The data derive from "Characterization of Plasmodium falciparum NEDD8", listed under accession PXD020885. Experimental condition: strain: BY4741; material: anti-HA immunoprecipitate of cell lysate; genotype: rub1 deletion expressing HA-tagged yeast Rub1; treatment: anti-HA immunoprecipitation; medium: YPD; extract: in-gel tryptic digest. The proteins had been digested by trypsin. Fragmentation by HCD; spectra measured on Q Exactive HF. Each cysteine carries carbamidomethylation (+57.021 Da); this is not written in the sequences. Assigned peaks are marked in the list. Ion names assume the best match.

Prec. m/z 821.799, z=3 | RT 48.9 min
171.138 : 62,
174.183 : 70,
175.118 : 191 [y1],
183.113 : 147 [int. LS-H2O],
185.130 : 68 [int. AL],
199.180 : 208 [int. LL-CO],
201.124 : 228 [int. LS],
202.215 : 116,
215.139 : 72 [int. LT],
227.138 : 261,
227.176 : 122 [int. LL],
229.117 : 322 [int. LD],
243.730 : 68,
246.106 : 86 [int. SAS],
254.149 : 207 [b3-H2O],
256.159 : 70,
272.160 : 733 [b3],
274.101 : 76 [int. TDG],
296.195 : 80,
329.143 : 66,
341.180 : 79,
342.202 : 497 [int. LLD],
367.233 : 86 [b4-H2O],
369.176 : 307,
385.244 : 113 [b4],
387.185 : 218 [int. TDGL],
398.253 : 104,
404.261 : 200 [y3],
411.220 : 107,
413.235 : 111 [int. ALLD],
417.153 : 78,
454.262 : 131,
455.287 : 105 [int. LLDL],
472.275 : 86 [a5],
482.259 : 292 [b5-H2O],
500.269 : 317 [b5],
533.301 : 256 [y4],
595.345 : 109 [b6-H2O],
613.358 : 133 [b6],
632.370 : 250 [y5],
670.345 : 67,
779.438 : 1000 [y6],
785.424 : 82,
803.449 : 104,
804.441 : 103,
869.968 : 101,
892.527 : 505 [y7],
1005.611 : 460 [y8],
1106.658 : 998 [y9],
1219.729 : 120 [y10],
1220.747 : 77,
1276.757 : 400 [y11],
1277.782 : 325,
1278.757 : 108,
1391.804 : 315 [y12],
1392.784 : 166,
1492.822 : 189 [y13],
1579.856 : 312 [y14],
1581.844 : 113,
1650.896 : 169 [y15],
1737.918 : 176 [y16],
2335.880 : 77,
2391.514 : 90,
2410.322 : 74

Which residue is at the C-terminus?
Arginine (R).

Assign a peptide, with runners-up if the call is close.
SALLDLLSASTDGLTLIFVETKR 0.95

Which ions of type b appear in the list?
b3, b4, b5 and b6.

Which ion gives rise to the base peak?
For m/z 779.438, the assignment is y6: the last 6 residues (FVETKR), charge 1+.

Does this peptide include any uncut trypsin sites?
1 altogether: after K22.